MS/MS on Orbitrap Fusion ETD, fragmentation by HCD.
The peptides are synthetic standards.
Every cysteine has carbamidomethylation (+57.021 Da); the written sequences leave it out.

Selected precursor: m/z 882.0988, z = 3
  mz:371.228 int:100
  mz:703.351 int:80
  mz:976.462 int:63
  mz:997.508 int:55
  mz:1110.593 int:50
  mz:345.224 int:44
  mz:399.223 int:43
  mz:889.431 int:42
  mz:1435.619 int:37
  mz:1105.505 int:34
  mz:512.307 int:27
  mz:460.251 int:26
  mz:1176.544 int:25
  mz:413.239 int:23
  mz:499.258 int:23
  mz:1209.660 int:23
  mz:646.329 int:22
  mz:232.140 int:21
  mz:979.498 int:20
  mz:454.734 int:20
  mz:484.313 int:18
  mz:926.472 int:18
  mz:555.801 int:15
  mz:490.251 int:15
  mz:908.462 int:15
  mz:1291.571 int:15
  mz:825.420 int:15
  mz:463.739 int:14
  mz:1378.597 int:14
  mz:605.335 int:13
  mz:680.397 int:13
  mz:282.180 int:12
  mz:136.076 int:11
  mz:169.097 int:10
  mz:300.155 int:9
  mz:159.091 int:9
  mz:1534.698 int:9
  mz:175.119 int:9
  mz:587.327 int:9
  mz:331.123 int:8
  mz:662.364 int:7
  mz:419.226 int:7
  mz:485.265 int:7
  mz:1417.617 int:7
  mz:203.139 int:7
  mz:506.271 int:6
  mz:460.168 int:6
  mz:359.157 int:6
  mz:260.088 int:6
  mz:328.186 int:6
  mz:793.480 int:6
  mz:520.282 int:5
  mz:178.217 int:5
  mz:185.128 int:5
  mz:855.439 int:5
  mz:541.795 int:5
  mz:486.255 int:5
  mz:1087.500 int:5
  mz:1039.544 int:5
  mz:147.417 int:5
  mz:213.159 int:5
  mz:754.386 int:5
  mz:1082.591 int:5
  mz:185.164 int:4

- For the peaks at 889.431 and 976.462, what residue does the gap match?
  The observed gap, 87.031, agrees with the residue mass of serine (S), 87.032.

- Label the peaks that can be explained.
  136.076  imm. Y
159.091  imm. W
169.097  b2
175.119  y1
185.128  int. AL
185.164  int. LV-CO
213.159  int. LV
232.140  y2
260.088  int. GSD
282.180  b3
331.123  int. GSDA
345.224  y3
359.157  int. VGSD
454.734  b9-H2O^2
460.251  y4
463.739  b9^2
490.251  b10-H2O^2
499.258  b10^2
506.271  b5
555.801  b11^2
587.327  b6-H2O
605.335  b6
646.329  y5
662.364  b7
703.351  y6
825.420  b8
889.431  y7
908.462  b9-H2O
926.472  b9
976.462  y8
979.498  b10-H2O
997.508  b10
1082.591  a11
1087.500  y9-H2O
1105.505  y9
1110.593  b11
1176.544  y10
1209.660  b12
1291.571  y11
1378.597  y12
1417.617  y13-H2O
1435.619  y13
1534.698  y14

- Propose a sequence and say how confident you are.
  APLHSVGYTALVGSDAESWGWDLGR (prob. 99%)

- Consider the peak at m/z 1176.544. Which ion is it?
  m/z 1176.544 is labelled y10, which refers to the last 10 residues (AESWGWDLGR), charge 1+.

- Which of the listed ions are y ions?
  y1, y2, y3, y4, y5, y6, y7, y8, y9, y10, y11, y12, y13 and y14.

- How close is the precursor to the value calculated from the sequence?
  Using the theoretical m/z of 882.0979, one obtains an error of +1.1 ppm.

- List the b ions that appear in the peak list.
  b2, b3, b5, b6, b7, b8, b9, b10, b11 and b12.